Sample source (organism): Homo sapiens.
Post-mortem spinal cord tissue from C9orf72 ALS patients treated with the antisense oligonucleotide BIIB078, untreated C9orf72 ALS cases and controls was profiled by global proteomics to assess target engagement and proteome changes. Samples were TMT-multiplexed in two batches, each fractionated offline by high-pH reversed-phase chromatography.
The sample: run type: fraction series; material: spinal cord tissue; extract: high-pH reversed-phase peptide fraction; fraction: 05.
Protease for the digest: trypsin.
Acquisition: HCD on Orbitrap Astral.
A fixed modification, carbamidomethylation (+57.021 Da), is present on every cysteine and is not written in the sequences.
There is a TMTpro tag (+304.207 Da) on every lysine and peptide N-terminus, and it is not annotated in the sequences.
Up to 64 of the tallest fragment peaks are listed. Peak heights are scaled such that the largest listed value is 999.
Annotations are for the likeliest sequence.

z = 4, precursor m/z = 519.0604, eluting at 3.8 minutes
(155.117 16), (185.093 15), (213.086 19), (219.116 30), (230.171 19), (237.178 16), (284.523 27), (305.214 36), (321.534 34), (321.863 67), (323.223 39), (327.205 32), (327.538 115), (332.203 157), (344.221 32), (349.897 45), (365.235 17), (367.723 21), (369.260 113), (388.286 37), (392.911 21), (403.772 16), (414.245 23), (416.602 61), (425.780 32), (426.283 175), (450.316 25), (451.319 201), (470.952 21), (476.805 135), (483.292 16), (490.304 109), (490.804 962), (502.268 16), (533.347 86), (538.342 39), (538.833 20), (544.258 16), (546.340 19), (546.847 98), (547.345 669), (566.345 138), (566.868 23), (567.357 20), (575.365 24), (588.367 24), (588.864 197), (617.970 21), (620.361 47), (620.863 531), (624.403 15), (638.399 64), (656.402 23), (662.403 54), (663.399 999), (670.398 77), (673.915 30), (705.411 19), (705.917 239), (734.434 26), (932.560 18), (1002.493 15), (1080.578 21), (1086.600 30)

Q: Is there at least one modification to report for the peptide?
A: Yes, the peptide bears oxidation on M5.

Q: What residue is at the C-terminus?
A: The residue is lysine (K).

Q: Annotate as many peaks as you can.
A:
* 451.319 = y1 +K
* 566.345 = y2 +D
* 663.399 = y3 +P
* 332.203 = y3++
* 734.434 = y4 +A
* 367.723 = y4++
* 369.260 = b1++ +K
* 426.283 = b2++ +N
* 490.804 = b3++ +E
* 547.345 = b4++ +I
* 620.863 = b5++ +M(ox)
* 670.398 = b6++ +V
* 705.917 = b7++ +A
* 538.342 = b4-H2O++
* 538.833 = b4-NH3++
* 185.093 = internal-PD-CO
* 213.086 = internal-PD
* 305.214 = tag ion

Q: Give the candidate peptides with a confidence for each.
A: KNEIM(ox)VAPDK
Reliability: 99%

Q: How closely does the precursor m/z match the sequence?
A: m/z calculated: 519.0603. Resulting error: +0.2 ppm.

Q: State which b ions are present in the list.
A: b1, b2, b3, b4, b5, b6 and b7.

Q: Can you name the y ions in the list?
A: y1, y2, y3 and y4.